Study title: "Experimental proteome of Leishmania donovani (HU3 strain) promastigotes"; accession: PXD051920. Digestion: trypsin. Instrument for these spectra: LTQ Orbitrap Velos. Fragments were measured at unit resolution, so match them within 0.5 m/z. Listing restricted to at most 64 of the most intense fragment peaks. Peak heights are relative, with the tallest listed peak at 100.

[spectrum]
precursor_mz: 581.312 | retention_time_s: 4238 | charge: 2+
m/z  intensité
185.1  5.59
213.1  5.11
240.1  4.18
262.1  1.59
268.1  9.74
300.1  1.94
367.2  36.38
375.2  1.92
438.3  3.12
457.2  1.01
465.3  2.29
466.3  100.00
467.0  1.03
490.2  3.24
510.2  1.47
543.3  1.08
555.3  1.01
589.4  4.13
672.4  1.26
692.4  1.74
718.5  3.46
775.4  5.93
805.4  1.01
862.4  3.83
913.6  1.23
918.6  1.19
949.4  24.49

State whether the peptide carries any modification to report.
Nope.

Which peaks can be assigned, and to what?
262.1 y2, 490.2 y4, 589.4 y5, 718.5 y6, 775.4 y7, 862.4 y8, 949.4 y9, 213.1 b2, 300.1 b3, 672.4 b7, 466.3 y9-H2O^2, 555.3 b6-H2O, 185.1 a2

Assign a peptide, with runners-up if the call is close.
LVSSGEVDLSR, high, 99%

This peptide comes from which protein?
Ankyrin repeats (3 copies) family protein (CGC20_14120, A0A504X6V7), residues 243 to 253; the same sequence is also encoded elsewhere (other genes: 1).

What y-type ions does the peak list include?
y2, y4, y5, y6, y7, y8 and y9.